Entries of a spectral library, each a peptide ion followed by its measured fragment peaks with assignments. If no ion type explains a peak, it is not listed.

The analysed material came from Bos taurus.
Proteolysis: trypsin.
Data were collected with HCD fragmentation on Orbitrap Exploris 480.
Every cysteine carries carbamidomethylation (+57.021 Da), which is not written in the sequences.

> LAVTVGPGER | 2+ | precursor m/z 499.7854
112.087 9 Imm-R-NH3
157.108 8 y1-H2O
157.133 64 a2
158.092 15 y1-NH3
175.119 63 y1
185.128 81 b2
284.197 8 b3
367.234 13 b4-H2O
458.235 19 y4
515.257 83 y5
614.325 56 y6
715.373 100 y7
814.441 47 y8
885.480 23 y9
Match probability: 99%

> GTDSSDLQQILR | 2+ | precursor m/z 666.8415
131.081 46 a2
141.066 61 b2-H2O
157.061 8 int SS-H2O
159.076 36 b2
175.071 16 int SS
175.119 60 y1
199.071 9 int TD-H2O
203.066 20 int DS
214.154 7 int LQ-CO
217.082 10 int TD
242.150 10 int LQ
256.093 51 b3-H2O
272.088 11 int DSS-H2O
274.103 15 b3
288.203 43 y2
290.097 9 int DSS
343.124 10 b4-H2O
361.134 9 b4
401.287 29 y3
405.125 9 int DSSD
529.346 60 y4
640.379 11 y5-NH3
657.405 93 y5
770.488 83 y6
885.515 90 y7
972.548 100 y8
1059.580 83 y9
1156.599 8 y10-H2O
1174.607 69 y10
Match probability: 99%